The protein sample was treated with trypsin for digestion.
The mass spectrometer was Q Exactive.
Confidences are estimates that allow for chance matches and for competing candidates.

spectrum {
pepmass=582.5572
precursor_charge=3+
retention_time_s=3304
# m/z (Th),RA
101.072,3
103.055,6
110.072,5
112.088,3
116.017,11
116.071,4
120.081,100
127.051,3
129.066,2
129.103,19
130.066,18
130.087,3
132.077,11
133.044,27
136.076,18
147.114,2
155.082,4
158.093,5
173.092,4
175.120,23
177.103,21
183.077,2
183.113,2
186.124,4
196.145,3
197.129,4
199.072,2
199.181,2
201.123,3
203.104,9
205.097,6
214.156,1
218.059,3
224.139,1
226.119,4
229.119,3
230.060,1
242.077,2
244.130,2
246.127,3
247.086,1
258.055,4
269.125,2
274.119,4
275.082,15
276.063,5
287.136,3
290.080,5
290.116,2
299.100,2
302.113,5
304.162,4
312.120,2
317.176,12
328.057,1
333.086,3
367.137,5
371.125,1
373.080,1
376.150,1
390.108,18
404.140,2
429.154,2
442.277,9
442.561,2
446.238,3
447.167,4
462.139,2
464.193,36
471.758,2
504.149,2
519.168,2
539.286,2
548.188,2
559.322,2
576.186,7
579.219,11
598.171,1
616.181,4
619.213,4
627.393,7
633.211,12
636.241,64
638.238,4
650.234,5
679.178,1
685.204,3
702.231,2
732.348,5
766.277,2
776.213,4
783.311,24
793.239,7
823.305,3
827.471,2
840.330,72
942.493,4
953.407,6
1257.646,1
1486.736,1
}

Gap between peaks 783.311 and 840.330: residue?
Peak-to-peak difference 57.019; matches glycine (G), residue mass 57.021.

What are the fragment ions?
112.088  imm R-NH3
120.081  imm F
133.044  imm C(cam)
158.093  y1-NH3
175.120  y1
177.103  internal GF-CO
205.097  internal GF
218.059  internal GC(+57.02)
247.086  a2
258.055  b2-NH3
274.119  internal DW-CO
275.082  b2
276.063  internal C(+57.02)D
287.136  y2-NH3
290.080  internal C(+57.02)E
290.116  y4^2
302.113  internal DW
304.162  y2
333.086  internal GDC(+57.02)
373.080  b3-NH3
390.108  b3
404.140  internal WGC(+57.02)
447.167  y3-NH3
464.193  y3
519.168  internal C(+57.02)DWG
576.186  b4
579.219  y4
616.181  b5-NH3
619.213  y5-NH3
633.211  b5
636.241  y5
766.277  y6-NH3
776.213  b6-NH3
783.311  y6
793.239  b6
823.305  y7-NH3
840.330  y7
953.407  y8

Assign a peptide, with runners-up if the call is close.
NC(+57.02)DWGC(+57.02)IGFGDC(+57.02)ER - 0.99

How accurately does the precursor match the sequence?
Calc. m/z 582.5537, error +6.0 ppm.

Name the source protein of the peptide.
Ion-translocating oxidoreductase complex subunit B (rnfB, A0AAE6IX08, Treponema phagedenis), residues 135 to 148.

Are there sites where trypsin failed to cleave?
No, none.